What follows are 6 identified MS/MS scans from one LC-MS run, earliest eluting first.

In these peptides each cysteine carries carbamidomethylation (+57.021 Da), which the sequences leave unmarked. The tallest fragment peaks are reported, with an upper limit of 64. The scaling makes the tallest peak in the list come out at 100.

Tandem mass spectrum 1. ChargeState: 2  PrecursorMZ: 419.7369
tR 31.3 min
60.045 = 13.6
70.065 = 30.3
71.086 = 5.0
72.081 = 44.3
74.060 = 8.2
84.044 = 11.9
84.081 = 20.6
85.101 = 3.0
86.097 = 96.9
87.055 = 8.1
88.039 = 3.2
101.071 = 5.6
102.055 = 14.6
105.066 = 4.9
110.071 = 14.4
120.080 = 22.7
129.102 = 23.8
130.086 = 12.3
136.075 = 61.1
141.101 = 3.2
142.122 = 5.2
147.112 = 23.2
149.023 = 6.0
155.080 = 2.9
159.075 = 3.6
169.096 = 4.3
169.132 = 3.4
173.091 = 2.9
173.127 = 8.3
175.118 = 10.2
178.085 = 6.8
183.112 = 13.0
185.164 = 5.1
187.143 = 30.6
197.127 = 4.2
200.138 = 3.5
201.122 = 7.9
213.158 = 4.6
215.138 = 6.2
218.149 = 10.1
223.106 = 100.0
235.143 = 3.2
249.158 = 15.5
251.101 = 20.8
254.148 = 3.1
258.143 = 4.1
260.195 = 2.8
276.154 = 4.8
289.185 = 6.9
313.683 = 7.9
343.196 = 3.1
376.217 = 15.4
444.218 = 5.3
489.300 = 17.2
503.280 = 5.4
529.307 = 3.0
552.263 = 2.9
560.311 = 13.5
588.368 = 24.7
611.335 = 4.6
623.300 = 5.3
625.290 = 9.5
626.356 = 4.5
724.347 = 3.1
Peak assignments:
60.045 a1
72.081 imm(V)
84.081 imm(K-NH3)
86.097 imm(L/I)
129.102 y1-H2O
130.086 y1-NH3
136.075 imm(Y)
147.112 y1
159.075 internal SA
185.164 internal VL-CO
200.138 y2-H2O
201.122 y2-NH3
213.158 internal VL
218.149 y2
223.106 a2
251.101 b2
289.185 y3
343.196 internal LSAA
376.217 y4
489.300 y5
588.368 y6
Peptide candidates:
#1 SYVLSAAK | 99%
Elemental formula: C38H63N9O12 | Cleavages seen: 6 of 7

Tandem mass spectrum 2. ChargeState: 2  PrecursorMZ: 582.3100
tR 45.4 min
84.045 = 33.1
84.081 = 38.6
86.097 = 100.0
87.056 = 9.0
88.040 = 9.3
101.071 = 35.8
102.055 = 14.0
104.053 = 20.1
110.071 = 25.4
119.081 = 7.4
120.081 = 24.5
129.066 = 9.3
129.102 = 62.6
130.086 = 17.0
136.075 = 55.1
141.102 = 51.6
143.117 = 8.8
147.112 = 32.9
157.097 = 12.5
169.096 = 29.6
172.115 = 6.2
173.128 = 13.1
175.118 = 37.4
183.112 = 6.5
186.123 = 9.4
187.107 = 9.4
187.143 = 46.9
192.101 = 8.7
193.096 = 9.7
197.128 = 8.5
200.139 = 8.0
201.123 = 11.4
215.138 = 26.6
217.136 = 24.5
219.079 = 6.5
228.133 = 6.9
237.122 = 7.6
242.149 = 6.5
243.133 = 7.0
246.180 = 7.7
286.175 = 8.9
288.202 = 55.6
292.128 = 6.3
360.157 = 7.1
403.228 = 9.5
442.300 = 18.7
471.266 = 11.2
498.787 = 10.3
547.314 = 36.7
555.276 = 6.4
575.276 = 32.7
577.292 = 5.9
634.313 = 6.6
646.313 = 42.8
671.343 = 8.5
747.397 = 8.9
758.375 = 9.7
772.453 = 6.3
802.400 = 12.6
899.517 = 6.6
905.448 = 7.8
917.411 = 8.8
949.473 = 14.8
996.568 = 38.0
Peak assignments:
84.045 imm(Q-NH3)
84.081 imm(K-NH3)
86.097 imm(L/I)
87.056 imm(N)
101.071 imm(Q)
104.053 imm(M)
129.102 y1-H2O
130.086 y1-NH3
147.112 y1
187.143 a2
197.128 b2-H2O
200.139 y2-H2O
201.123 y2-NH3
215.138 b2
286.175 b3
634.313 y6
747.397 y7
949.473 y9
Peptide candidates:
#1 TLAMLQNSSAK | 99%
Elemental formula: C48H86N14O17S | Cleavages seen: 5 of 10
Apparently also in the isolation window: YQEM[Oxidation]QSSAGVAGDDLR/3 at m/z 581.59, with y1 175.118, y2 288.202, b2 292.128, y3 403.228, y5 575.276, y6 646.313, y8 802.400

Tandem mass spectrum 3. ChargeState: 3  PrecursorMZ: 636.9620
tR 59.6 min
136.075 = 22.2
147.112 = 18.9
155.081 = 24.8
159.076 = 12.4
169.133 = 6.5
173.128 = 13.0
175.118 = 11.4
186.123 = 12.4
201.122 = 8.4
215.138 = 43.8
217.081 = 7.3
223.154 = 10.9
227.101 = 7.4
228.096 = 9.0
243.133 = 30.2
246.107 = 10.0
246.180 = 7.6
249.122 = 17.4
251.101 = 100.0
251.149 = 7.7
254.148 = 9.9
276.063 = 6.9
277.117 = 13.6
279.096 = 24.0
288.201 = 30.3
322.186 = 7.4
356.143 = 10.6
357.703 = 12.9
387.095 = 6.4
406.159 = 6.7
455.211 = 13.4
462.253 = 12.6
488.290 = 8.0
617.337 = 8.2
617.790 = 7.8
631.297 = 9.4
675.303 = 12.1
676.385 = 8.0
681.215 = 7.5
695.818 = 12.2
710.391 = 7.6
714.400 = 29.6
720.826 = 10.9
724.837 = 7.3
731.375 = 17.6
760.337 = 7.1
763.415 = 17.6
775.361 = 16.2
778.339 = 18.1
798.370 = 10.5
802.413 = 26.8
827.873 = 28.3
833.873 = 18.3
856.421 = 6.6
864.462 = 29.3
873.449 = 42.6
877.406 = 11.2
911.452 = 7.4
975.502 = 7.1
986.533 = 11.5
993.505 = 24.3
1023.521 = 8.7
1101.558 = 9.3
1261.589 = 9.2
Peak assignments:
147.112 y1
215.138 a2
243.133 b2
406.159 internal EFE
488.290 y4
617.337 y5
631.297 y11++
695.818 y12++
731.375 y6
760.337 y13++
802.413 y7
833.873 y14++
856.421 y8-NH3
873.449 y8
986.533 y9
1101.558 y10
1261.589 y11
Peptide candidates:
#1 IEFEECDIAANEANRK | 99%
Elemental formula: C79H125N23O30S | Cleavages seen: 12 of 15

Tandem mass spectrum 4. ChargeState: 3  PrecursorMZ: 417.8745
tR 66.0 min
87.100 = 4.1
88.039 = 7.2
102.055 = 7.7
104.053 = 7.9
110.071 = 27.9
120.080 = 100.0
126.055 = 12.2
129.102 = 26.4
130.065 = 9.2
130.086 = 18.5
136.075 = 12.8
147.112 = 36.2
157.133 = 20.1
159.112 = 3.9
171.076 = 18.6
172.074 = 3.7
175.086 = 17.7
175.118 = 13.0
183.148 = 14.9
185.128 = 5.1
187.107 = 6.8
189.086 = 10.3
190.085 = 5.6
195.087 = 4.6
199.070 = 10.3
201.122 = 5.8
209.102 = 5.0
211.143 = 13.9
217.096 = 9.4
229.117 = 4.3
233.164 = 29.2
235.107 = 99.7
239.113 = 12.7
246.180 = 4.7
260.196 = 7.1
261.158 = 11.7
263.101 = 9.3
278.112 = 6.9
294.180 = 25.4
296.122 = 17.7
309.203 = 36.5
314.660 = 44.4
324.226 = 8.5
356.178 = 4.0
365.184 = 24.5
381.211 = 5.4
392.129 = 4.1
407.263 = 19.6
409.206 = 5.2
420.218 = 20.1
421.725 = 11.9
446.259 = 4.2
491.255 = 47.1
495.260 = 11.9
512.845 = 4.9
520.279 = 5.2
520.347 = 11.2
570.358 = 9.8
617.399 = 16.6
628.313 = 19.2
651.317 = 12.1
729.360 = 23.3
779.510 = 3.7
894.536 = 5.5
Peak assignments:
88.039 a1
110.071 imm(H)
120.080 imm(F)
175.118 y1
209.102 internal HA
233.164 internal FL-CO
235.107 a2
239.113 internal TH
261.158 internal FL
263.101 b2
314.660 y6++
356.178 y7-H2O++
365.184 y7++
420.218 y4
421.725 y8++
491.255 y5
495.260 y9++
628.313 y6
729.360 y7
Peptide candidates:
#1 DFFLTHASSAR | 99%
Elemental formula: C56H82N16O17 | Cleavages seen: 7 of 10

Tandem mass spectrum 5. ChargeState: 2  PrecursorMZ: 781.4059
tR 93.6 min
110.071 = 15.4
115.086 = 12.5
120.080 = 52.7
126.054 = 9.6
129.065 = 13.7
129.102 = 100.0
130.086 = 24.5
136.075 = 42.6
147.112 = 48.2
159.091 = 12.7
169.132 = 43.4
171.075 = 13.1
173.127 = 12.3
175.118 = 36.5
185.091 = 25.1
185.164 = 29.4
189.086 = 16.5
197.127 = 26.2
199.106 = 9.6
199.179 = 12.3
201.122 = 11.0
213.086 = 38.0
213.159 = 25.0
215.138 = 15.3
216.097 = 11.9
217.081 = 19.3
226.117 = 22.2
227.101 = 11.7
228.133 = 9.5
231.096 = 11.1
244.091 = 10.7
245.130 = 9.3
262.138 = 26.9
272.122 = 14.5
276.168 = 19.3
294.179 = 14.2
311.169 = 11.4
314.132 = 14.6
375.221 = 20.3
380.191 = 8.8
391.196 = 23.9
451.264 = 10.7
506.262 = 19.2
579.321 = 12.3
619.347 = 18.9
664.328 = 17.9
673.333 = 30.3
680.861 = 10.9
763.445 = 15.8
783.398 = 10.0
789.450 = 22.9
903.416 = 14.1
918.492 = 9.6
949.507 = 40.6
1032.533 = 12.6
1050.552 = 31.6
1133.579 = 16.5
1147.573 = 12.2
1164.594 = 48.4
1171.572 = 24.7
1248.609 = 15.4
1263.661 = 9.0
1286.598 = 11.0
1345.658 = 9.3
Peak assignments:
136.075 imm(Y)
175.118 y1
311.169 internal PVN
380.191 b5-H2O
451.264 y3
579.321 y4
680.861 y12++
763.445 y6
949.507 y8
1032.533 y9-H2O
1050.552 y9
1147.573 y10-NH3
1164.594 y10
1263.661 y11
Peptide candidates:
#1 GGSPVNTGEALQYLR | 99%
Elemental formula: C67H108N20O23 | Cleavages seen: 9 of 14

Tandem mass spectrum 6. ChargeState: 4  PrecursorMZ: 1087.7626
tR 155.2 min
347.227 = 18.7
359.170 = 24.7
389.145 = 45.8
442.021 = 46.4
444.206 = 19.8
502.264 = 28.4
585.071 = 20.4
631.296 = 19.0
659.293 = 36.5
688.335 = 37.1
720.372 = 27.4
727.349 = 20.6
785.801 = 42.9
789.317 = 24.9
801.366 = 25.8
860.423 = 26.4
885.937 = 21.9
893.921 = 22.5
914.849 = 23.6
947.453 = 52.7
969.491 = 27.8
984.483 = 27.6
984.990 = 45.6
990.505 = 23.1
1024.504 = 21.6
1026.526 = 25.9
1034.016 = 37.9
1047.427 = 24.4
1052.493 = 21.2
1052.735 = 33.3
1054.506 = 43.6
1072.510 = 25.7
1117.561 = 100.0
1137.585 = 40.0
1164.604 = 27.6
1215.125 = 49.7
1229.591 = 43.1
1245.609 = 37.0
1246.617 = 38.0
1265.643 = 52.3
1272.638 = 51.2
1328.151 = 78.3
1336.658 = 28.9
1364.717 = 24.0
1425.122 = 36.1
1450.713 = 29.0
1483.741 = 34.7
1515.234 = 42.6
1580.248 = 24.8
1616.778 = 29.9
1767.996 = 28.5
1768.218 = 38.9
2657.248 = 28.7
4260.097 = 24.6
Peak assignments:
359.170 internal PFN
389.145 internal MEGA
688.335 y5
801.366 b7
860.423 y7
947.453 y8
984.483 y17++
984.990 y17++ M+1
1034.016 y18++
1117.561 y10
1245.609 y11
1246.617 y11 M+1
1580.248 y27++
1616.778 y14
Peptide candidates:
#1 AAPFNNWMEGAMEDLQDTFIVHTIEEIQGLSTAHEQFK | 90%
Elemental formula: C193H287N49O62S2 | Cleavages seen: 10 of 37

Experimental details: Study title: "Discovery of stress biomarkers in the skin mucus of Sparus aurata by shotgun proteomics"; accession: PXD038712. Derived from Sparus aurata. Skin mucus diluted, solubilised with DTT/EDTA buffer, cleaned up with a 2D clean-up kit, SP3 preparation, trypsin/LysC digestion; nanoLC C18 (50 cm) on Q Exactive, positive DDA top-10 HCD. Digestion was done with trypsin. The peptides were measured on Q Exactive.